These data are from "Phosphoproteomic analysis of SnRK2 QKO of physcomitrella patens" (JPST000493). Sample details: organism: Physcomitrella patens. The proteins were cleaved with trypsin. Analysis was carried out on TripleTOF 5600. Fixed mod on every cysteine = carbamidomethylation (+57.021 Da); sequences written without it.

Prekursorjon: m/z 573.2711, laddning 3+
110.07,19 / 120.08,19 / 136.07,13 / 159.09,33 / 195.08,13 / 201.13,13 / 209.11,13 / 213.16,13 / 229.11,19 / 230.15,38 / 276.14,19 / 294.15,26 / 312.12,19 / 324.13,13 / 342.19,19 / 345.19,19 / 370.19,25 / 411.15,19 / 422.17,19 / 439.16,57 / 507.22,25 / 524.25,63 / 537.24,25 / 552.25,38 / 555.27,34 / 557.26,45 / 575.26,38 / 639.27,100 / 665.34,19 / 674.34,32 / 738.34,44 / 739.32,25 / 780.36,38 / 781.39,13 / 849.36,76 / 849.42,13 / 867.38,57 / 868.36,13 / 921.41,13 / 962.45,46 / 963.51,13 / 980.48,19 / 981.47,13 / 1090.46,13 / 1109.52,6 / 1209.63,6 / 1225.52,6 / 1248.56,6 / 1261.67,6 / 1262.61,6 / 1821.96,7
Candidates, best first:
* DDAHLLDSLVETDM(+15.99)K, 0.99
Monoisotopic mass: 1716.7876 Da | Precursor error: +2.2 ppm | Stretches of unproven order: D1-H4, E11-D13, M14-K15
Annotation:
imm. H 110.07
int(LV) 213.16
y2-CH4SO 230.15
y2 294.15
int(DAH) 324.13
b4 439.16
b5 552.25
y5 639.27
b6 665.34
y6-CH4SO 674.34
y6 738.34
b7 780.36
b8-H2O 849.36
b8 867.38
b9-H2O 962.45
b9 980.48
y11-H2O 1261.67
y11-NH3 1262.61